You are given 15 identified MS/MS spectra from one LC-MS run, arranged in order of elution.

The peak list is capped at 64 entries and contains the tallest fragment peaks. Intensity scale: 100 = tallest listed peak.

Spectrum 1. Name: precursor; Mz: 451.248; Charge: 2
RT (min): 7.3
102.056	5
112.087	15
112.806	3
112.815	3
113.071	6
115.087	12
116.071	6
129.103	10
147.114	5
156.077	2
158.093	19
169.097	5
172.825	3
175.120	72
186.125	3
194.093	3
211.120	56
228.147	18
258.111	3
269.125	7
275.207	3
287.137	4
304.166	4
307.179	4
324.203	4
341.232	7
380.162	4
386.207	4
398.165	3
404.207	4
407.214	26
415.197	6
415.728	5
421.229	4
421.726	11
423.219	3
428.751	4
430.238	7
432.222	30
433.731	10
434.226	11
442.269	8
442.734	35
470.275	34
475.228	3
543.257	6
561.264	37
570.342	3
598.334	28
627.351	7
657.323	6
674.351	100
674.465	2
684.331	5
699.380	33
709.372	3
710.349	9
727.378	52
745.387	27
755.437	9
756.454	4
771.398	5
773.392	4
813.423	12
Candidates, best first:
- ARLEQER (0.99)
Theoretical neutral mass: 900.4777 Da | Matched intensity: 75% | Bonds covered: 6 of 6 | Neutral mass: 900.481 Da
Annotated peaks: 102.056 is imm. E, 112.087 is imm. R-NH3, 158.093 is y_1-NH3, 175.120 is y_1, 211.120 is b_2-NH3, 228.147 is b_2, 258.111 is int(EQ), 287.137 is y_2-NH3, 304.166 is y_2, 324.203 is b_3-NH3, 341.232 is b_3, 407.214 is y_6-NH3 2+, 415.197 is y_3-NH3, 415.728 is y_6 2+, 432.222 is y_3, 442.734 is precursor-NH3 2+, 470.275 is b_4, 543.257 is y_4-H2O, 561.264 is y_4, 570.342 is a_5, 598.334 is b_5, 657.323 is y_5-NH3, 674.351 is y_5, 699.380 is a_6, 709.372 is b_6-H2O, 710.349 is b_6-NH3, 727.378 is b_6, 813.423 is y_6-NH3

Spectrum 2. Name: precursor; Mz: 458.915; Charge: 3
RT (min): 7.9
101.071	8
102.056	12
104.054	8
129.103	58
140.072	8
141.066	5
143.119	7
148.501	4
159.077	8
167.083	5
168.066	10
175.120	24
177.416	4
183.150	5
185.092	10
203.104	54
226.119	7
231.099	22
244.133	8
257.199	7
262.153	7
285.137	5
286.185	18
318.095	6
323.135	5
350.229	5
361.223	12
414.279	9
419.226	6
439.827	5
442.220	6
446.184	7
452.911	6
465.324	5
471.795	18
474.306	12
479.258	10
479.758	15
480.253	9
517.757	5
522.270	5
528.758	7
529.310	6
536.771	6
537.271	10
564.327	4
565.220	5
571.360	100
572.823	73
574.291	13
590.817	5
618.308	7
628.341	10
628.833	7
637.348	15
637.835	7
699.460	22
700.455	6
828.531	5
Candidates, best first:
- TESDDKKPIVSR (0.99)
Theoretical neutral mass: 1373.7151 Da | Matched intensity: 61% | Bonds covered: 11 of 11 | Neutral mass: 1373.723 Da
Annotated peaks: 102.056 is imm. E, 175.120 is y_1, 203.104 is a_2, 231.099 is b_2, 244.133 is int(DK), 257.199 is int(KK), 262.153 is y_2, 286.185 is y_5 2+, 318.095 is int(SDD), 350.229 is y_6 2+, 361.223 is y_3, 414.279 is y_7 2+, 442.220 is b_8-H2O 2+, 452.911 is precursor-H2O 3+, 471.795 is y_8 2+, 474.306 is y_4, 529.310 is y_9 2+, 571.360 is y_5, 572.823 is y_10 2+, 628.341 is y_11-H2O 2+, 628.833 is y_11-NH3 2+, 637.348 is y_11 2+, 699.460 is y_6

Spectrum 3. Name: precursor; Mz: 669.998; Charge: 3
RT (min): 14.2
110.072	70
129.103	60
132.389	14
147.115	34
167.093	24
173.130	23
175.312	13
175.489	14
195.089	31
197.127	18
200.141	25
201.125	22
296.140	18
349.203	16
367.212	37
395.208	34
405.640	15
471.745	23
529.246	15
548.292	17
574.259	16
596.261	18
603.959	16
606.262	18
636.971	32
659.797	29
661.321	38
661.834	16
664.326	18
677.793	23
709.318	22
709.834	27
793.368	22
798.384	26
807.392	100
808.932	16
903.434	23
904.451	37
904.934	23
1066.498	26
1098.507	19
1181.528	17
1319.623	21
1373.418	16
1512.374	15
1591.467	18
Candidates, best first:
- VTGHPVVHDYNDGHGYIK (0.99)
Theoretical neutral mass: 2006.9599 Da | Matched intensity: 57% | Bonds covered: 9 of 17 | Neutral mass: 2006.972 Da
Annotated peaks: 110.072 is imm. H, 129.103 is y_1-H2O, 147.115 is y_1, 167.093 is int(GH-CO), 173.130 is a_2, 195.089 is int(GH), 197.127 is int(PV), 201.125 is b_2, 367.212 is a_4, 395.208 is b_4, 471.745 is b_9 2+, 636.971 is y_17 3+, 659.797 is y_11 2+, 664.326 is precursor-NH3 3+, 793.368 is b_15 2+, 798.384 is y_14-H2O 2+, 807.392 is y_14 2+, 903.434 is y_8, 1066.498 is y_9, 1181.528 is y_10

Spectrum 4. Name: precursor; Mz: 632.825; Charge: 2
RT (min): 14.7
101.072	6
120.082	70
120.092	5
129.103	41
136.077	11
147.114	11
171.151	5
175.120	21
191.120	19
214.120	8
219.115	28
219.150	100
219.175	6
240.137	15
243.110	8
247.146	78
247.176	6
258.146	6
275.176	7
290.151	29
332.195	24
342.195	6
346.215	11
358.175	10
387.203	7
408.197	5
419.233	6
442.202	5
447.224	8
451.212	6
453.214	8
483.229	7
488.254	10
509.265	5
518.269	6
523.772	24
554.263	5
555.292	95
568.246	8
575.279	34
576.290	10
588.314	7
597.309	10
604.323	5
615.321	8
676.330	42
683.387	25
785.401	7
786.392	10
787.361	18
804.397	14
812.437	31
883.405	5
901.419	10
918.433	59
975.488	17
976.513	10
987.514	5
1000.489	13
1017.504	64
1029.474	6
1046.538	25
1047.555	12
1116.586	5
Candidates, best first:
- AFAYEKPAPDR (0.99)
Theoretical neutral mass: 1263.6248 Da | Matched intensity: 37% | Bonds covered: 9 of 10 | Neutral mass: 1263.635 Da
Annotated peaks: 120.082 is imm. F, 136.077 is imm. Y, 175.120 is y_1, 191.120 is a_2, 219.115 is b_2, 290.151 is b_3, 342.195 is y_6 2+, 387.203 is y_3, 453.214 is b_4, 488.254 is b_9 2+, 523.772 is y_9 2+, 555.292 is y_5, 597.309 is y_10 2+, 683.387 is y_6, 812.437 is y_7, 975.488 is b_9, 1046.538 is y_9

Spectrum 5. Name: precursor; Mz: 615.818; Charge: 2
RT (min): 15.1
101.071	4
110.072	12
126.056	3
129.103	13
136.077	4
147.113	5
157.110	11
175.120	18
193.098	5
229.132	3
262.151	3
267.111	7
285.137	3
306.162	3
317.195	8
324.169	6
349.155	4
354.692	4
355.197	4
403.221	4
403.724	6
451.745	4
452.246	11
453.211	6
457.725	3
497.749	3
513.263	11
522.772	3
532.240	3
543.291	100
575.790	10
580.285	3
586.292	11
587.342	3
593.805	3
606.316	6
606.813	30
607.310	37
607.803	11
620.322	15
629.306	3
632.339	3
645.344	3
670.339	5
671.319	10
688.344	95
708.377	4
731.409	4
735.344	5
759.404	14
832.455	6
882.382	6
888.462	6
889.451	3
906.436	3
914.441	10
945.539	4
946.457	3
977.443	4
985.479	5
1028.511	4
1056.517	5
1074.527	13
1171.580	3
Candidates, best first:
- RPATFDPEAAR (0.99)
Theoretical neutral mass: 1229.6153 Da | Matched intensity: 58% | Bonds covered: 6 of 10 | Neutral mass: 1229.621 Da
Annotated peaks: 157.110 is y_1-H2O, 175.120 is y_1, 229.132 is y_2-NH3, 317.195 is y_3, 457.725 is b_8 2+, 532.240 is int(PATFD), 543.291 is y_5, 606.813 is precursor-H2O 2+, 607.310 is precursor-NH3 2+, 670.339 is b_6-H2O, 671.319 is b_6-NH3, 688.344 is b_6, 906.436 is y_8, 914.441 is b_8, 985.479 is b_9, 1056.517 is b_10, 1074.527 is y_10

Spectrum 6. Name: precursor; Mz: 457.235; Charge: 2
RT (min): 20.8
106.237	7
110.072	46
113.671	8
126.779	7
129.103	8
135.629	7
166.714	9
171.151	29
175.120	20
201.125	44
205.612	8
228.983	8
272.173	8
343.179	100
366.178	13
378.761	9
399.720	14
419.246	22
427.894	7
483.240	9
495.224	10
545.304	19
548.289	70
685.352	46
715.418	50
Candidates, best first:
- DLHELMR (0.99)
Theoretical neutral mass: 912.4487 Da | Matched intensity: 67% | Bonds covered: 5 of 6 | Neutral mass: 912.455 Da
Annotated peaks: 110.072 is imm. H, 175.120 is y_1, 201.125 is a_2, 343.179 is y_5 2+, 366.178 is b_3, 399.720 is y_6 2+, 419.246 is y_3, 495.224 is b_4, 548.289 is y_4, 685.352 is y_5

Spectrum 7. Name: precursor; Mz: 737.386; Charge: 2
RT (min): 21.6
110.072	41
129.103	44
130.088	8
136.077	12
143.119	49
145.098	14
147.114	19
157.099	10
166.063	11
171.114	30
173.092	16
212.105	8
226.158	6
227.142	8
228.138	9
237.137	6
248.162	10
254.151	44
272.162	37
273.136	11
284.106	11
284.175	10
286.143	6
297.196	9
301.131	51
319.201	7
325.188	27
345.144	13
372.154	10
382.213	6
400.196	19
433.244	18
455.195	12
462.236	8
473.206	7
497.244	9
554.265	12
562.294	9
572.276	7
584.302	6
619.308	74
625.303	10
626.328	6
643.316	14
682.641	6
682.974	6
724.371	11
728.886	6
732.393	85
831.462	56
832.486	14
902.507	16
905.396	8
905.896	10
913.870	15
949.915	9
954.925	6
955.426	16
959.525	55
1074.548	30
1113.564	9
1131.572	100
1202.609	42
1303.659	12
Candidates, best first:
- GLTAGDGAVLGENATK (0.99)
Theoretical neutral mass: 1472.7471 Da | Matched intensity: 69% | Bonds covered: 13 of 15 | Neutral mass: 1472.757 Da
Annotated peaks: 129.103 is y_1-H2O, 130.088 is y_1-NH3, 143.119 is a_2, 145.098 is int(TA-CO), 147.114 is y_1, 171.114 is b_2, 173.092 is int(TA), 248.162 is y_2, 254.151 is b_3-H2O, 272.162 is b_3, 319.201 is y_3, 325.188 is b_4-H2O, 345.144 is int(TAGD), 372.154 is int(GENA), 382.213 is b_5-H2O, 433.244 is y_4, 497.244 is b_6-H2O, 554.265 is b_7-H2O, 572.276 is b_7, 619.308 is y_6, 625.303 is b_8-H2O, 724.371 is b_9-H2O, 732.393 is y_7, 831.462 is y_8, 902.507 is y_9, 959.525 is y_10, 1074.548 is y_11, 1113.564 is y_12-H2O, 1131.572 is y_12, 1202.609 is y_13, 1303.659 is y_14

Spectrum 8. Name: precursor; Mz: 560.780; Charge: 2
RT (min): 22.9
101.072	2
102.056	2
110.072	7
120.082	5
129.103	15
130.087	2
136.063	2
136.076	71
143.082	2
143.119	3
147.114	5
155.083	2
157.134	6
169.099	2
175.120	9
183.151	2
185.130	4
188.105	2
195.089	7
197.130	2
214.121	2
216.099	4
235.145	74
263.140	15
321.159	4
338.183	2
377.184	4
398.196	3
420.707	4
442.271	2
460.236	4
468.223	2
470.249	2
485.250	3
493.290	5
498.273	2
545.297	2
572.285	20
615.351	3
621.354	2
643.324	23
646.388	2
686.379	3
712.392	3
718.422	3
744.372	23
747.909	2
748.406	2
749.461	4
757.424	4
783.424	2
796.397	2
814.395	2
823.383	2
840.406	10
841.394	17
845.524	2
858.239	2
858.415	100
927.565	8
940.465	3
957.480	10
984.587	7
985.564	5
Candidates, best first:
- YVNTASFYR (0.99)
Theoretical neutral mass: 1119.5349 Da | Matched intensity: 74% | Bonds covered: 8 of 8 | Neutral mass: 1119.545 Da
Annotated peaks: 120.082 is imm. F, 136.076 is imm. Y, 175.120 is y_1, 188.105 is int(NT-CO), 214.121 is int(VN), 216.099 is int(NT), 235.145 is a_2, 263.140 is b_2, 321.159 is y_2-NH3, 338.183 is y_2, 377.184 is b_3, 420.707 is y_7-H2O 2+, 468.223 is y_3-NH3, 485.250 is y_3, 572.285 is y_4, 643.324 is y_5, 744.372 is y_6, 840.406 is y_7-H2O, 841.394 is y_7-NH3, 858.415 is y_7, 940.465 is y_8-NH3, 957.480 is y_8

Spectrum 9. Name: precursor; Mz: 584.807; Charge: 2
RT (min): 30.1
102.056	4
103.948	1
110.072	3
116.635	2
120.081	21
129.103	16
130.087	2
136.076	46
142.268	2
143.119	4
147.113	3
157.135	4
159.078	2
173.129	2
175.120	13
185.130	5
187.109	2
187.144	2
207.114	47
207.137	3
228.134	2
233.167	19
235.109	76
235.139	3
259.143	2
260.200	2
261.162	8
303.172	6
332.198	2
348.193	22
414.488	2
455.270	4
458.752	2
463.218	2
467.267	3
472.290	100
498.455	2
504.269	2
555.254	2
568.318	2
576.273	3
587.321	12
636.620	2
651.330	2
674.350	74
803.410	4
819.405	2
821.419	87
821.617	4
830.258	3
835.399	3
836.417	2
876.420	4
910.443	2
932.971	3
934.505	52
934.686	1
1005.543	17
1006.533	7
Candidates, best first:
- YALFSDPVTR (0.99)
Theoretical neutral mass: 1167.5924 Da | Matched intensity: 85% | Bonds covered: 7 of 9 | Neutral mass: 1167.599 Da
Annotated peaks: 120.081 is imm. F, 136.076 is imm. Y, 157.135 is int(AL-CO), 175.120 is y_1, 185.130 is int(AL), 207.114 is a_2, 233.167 is int(LF-CO), 235.109 is b_2, 259.143 is y_2-NH3, 261.162 is int(LF), 332.198 is int(ALF), 348.193 is b_3, 458.752 is y_8-H2O 2+, 463.218 is int(LFSD), 472.290 is y_4, 587.321 is y_5, 674.350 is y_6, 803.410 is y_7-H2O, 821.419 is y_7, 934.505 is y_8, 1005.543 is y_9

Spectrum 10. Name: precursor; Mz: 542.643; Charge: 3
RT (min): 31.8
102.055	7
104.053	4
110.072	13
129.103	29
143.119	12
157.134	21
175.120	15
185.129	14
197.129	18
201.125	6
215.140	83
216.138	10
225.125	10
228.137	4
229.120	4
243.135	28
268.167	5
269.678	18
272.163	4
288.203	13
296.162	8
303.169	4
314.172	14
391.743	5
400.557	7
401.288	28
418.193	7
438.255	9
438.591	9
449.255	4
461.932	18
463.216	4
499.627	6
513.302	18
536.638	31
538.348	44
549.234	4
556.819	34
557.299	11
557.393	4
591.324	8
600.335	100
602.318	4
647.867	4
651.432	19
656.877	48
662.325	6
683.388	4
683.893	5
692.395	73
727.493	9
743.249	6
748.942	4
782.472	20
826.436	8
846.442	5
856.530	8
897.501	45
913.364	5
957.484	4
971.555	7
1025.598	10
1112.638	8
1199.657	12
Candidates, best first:
- ELALSSKDMLHLLR (0.99)
Theoretical neutral mass: 1624.8971 Da | Matched intensity: 84% | Bonds covered: 13 of 13 | Neutral mass: 1624.907 Da
Annotated peaks: 102.055 is a_1, 104.053 is imm. M, 110.072 is imm. H, 157.134 is int(LA-CO), 175.120 is y_1, 185.129 is int(LA), 201.125 is int(LS), 215.140 is a_2, 225.125 is b_2-H2O, 243.135 is b_2, 269.678 is y_4 2+, 272.163 is int(ALS), 288.203 is y_2, 296.162 is b_3-H2O, 303.169 is int(SSK), 314.172 is b_3, 391.743 is y_6 2+, 401.288 is y_3, 418.193 is int(SSKD), 438.255 is y_11 3+, 438.591 is y_11 3+ iso1, 449.255 is y_7 2+, 461.932 is y_12 3+, 499.627 is y_13 3+, 513.302 is y_8 2+, 536.638 is precursor-H2O 3+, 538.348 is y_4, 556.819 is y_9 2+, 591.324 is y_10-H2O 2+, 600.335 is y_10 2+, 647.867 is y_11-H2O 2+, 651.432 is y_5, 656.877 is y_11 2+, 683.388 is y_12-H2O 2+, 683.893 is y_12-H2O 2+ iso1, 692.395 is y_12 2+, 748.942 is y_13 2+, 782.472 is y_6, 826.436 is b_8-H2O, 897.501 is y_7, 957.484 is b_9-H2O, 1025.598 is y_8, 1112.638 is y_9, 1199.657 is y_10

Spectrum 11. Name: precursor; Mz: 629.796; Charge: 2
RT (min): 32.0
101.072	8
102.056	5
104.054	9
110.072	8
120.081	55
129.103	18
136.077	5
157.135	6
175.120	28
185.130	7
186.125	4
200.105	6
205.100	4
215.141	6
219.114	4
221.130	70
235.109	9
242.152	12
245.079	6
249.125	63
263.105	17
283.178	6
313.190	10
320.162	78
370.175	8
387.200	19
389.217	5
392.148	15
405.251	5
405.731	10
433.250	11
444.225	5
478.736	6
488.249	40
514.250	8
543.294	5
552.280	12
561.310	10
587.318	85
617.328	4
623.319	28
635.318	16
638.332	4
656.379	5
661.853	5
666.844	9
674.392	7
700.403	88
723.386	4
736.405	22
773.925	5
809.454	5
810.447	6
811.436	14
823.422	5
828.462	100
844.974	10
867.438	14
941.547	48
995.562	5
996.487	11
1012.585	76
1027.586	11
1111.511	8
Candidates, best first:
- FDEMLAYVDR (0.99)
Theoretical neutral mass: 1257.5700 Da | Matched intensity: 20% | Bonds covered: 8 of 9 | Neutral mass: 1257.577 Da
Annotated peaks: 102.056 is imm. E, 104.054 is imm. M, 120.081 is imm. F, 136.077 is imm. Y, 175.120 is y_1, 235.109 is a_2, 263.105 is b_2, 389.217 is y_3, 392.148 is b_3, 552.280 is y_4, 623.319 is y_5, 736.405 is y_6, 867.438 is y_7, 996.487 is y_8, 1111.511 is y_9

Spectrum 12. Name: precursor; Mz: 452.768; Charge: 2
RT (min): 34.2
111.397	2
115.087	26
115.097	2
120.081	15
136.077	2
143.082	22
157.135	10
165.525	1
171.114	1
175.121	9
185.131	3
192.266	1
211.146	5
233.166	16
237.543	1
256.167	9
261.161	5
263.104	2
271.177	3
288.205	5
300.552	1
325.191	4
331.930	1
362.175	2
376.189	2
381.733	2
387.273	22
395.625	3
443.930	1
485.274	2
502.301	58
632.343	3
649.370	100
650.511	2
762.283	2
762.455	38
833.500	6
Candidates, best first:
- AALFDVLR (0.99)
Theoretical neutral mass: 903.5178 Da | Matched intensity: 93% | Bonds covered: 7 of 7 | Neutral mass: 903.521 Da
Annotated peaks: 115.087 is a_2, 120.081 is imm. F, 143.082 is b_2, 157.135 is int(AL-CO), 175.121 is y_1, 185.131 is int(AL), 233.166 is int(LF-CO), 256.167 is b_3, 261.161 is int(LF), 263.104 is int(FD), 271.177 is y_2-NH3, 288.205 is y_2, 325.191 is y_5 2+, 362.175 is int(FDV), 376.189 is int(LFD), 381.733 is y_6 2+, 387.273 is y_3, 485.274 is y_4-NH3, 502.301 is y_4, 632.343 is y_5-NH3, 649.370 is y_5, 762.455 is y_6, 833.500 is y_7

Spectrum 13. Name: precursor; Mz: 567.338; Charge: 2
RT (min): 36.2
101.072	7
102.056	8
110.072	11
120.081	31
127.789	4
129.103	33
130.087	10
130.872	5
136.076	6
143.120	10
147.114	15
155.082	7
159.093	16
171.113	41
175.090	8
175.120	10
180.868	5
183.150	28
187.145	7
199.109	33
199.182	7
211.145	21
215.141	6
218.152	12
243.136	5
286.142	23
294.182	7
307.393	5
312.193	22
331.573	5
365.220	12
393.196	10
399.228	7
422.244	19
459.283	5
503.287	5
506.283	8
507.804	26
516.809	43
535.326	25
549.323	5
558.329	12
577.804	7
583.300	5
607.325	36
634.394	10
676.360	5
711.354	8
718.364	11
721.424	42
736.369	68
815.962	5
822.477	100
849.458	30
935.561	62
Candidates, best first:
- TPLTSVLGFAK (0.99)
Theoretical neutral mass: 1132.6492 Da | Matched intensity: 64% | Bonds covered: 10 of 10 | Neutral mass: 1132.661 Da
Annotated peaks: 120.081 is imm. F, 129.103 is y_1-H2O, 130.087 is y_1-NH3, 147.114 is y_1, 171.113 is a_2, 183.150 is int(PL-CO), 187.145 is int(LT-CO), 199.109 is b_2, 211.145 is int(PL), 215.141 is int(LT), 218.152 is y_2, 294.182 is b_3-H2O, 312.193 is b_3, 365.220 is y_3, 422.244 is y_4, 459.283 is y_9-H2O 2+, 507.804 is y_10-H2O 2+, 516.809 is y_10 2+, 535.326 is y_5, 558.329 is precursor-H2O 2+, 634.394 is y_6, 721.424 is y_7, 822.477 is y_8, 935.561 is y_9
Probably co-isolated: GDLLETLSMR (2+, m/z 567.80): 175.120 is y_1, 286.142 is b_3, 393.196 is y_3, 399.228 is b_4, 607.325 is y_5, 736.369 is y_6, 849.458 is y_7

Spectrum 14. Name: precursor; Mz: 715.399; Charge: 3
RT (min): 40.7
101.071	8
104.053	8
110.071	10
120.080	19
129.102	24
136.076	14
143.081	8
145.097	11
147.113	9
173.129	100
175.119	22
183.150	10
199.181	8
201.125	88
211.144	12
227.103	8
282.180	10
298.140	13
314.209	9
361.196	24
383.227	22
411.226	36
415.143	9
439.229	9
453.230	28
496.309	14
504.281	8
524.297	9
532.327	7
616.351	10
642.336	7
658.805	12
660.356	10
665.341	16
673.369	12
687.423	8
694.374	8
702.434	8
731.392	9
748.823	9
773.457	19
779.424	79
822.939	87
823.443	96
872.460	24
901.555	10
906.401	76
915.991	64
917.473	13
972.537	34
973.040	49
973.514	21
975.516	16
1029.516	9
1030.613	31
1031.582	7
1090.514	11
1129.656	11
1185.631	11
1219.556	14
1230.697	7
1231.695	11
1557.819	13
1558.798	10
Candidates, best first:
- TVISVSPDDTVEKAAVLMLR (0.99)
Theoretical neutral mass: 2143.1559 Da | Matched intensity: 52% | Bonds covered: 13 of 19 | Neutral mass: 2143.175 Da
Annotated peaks: 104.053 is imm. M, 143.081 is int(AA), 173.129 is a_2, 175.119 is y_1, 201.125 is b_2, 314.209 is b_3, 383.227 is b_4-H2O, 415.143 is int(SPDD), 532.327 is y_4, 673.369 is y_12 2+, 702.434 is y_6, 773.457 is y_7, 779.424 is y_14 2+, 822.939 is y_15 2+, 872.460 is y_16 2+, 901.555 is y_8, 915.991 is y_17 2+, 972.537 is y_18 2+, 973.040 is y_18 2+ iso1, 1030.613 is y_9, 1129.656 is y_10, 1557.819 is y_14
Probably co-isolated: LPEALPAMMDWR (2+, m/z 715.36): 211.144 is b_2, 361.196 is y_2, 411.226 is b_4, 823.443 is b_8, 906.401 is y_7, 1090.514 is y_9, 1219.556 is y_10

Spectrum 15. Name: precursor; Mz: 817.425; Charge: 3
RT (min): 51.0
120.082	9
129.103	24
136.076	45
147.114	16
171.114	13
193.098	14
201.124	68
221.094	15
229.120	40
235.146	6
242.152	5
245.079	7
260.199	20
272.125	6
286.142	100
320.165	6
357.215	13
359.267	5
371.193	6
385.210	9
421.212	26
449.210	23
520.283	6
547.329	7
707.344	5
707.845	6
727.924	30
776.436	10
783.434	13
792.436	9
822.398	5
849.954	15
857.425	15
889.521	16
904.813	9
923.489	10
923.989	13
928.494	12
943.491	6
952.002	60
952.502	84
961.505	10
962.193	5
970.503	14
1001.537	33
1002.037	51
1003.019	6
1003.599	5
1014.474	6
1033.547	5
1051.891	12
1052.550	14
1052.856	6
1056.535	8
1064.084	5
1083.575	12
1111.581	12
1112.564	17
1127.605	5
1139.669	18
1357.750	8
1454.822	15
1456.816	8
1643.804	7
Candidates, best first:
- DLGYVGFDEPFAHLLTQGMVIK (0.99)
Theoretical neutral mass: 2449.2352 Da | Matched intensity: 77% | Bonds covered: 16 of 21 | Neutral mass: 2449.253 Da
Annotated peaks: 120.082 is imm. F, 129.103 is y_1-H2O, 136.076 is imm. Y, 147.114 is y_1, 171.114 is int(LG), 193.098 is int(GY-CO), 201.124 is a_2, 221.094 is int(GY), 229.120 is b_2, 245.079 is int(DE), 260.199 is y_2, 286.142 is b_3, 320.165 is int(GYV), 359.267 is y_3, 421.212 is a_4, 449.210 is b_4, 547.329 is y_5, 727.924 is y_13 2+, 776.436 is y_7, 783.434 is y_14-H2O 2+, 792.436 is y_14 2+, 849.954 is y_15 2+, 889.521 is y_8, 923.489 is y_16 2+, 923.989 is y_16 2+ iso1, 943.491 is y_17-NH3 2+, 952.002 is y_17 2+, 952.502 is y_17 2+ iso1, 1001.537 is y_18 2+, 1002.037 is y_18 2+ iso1, 1111.581 is y_20 2+, 1139.669 is y_10, 1357.750 is y_12, 1454.822 is y_13

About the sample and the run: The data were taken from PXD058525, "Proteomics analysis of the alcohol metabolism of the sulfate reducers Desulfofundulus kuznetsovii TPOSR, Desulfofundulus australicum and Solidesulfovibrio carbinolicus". Sample details: material: cells; genotype: wild type; treatment: electron donor: methanol; dose: 20 mM; medium: sulfate basal medium with cobalt and vitamin B12; time: mid-exponential phase. The peptides come from proteins digested with trypsin. The fragmentation method was HCD, and the measurements were made on Orbitrap Exploris 480.